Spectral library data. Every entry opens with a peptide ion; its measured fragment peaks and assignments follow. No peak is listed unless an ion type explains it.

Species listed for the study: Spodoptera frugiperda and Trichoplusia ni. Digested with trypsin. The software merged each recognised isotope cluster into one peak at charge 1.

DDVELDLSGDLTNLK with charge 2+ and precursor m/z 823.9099
147.113 <57> y1
201.124 <67> internal LS
216.097 <59> internal TN
229.118 <212> internal VE
231.061 <343> b2
260.195 <59> y2
302.135 <48> a3
330.130 <342> b3
344.145 <77> internal DVE
374.236 <160> y3
441.164 <63> b4-H2O
459.172 <404> b4
475.289 <226> y4
588.374 <211> y5
687.281 <93> b6
760.429 <439> y7
847.456 <884> y8
960.543 <408> y9
1075.557 <1000> y10
1188.662 <392> y11
1317.705 <336> y12
Confidence in the match: confident

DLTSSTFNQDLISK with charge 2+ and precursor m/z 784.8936
120.081 <22> imm F
129.102 <75> y1-H2O
130.087 <23> y1-NH3
147.113 <83> y1
161.092 <73> internal TS-CO
171.077 <120> internal TS-H2O
189.088 <91> internal TS
201.124 <1000> a2
216.135 <53> y2-H2O
229.118 <551> b2
234.145 <467> y2
243.109 <43> internal NQ
312.156 <242> b3-H2O
330.165 <216> b3
347.229 <186> y3
357.178 <55> internal QDL
358.135 <88> internal NQD
399.188 <193> b4-H2O
460.314 <133> y4
486.217 <24> b5-H2O
505.207 <55> internal FNQD
575.341 <150> y5
587.269 <21> b6-H2O
686.372 <26> y6-NH3
703.403 <152> y6
800.413 <55> y7-NH3
817.445 <456> y7
964.512 <489> y8
994.448 <41> b9
1065.557 <452> y9
1152.590 <507> y10
1222.589 <62> y11-NH3
1239.621 <635> y11
1340.665 <295> y12
Confidence in the match: confident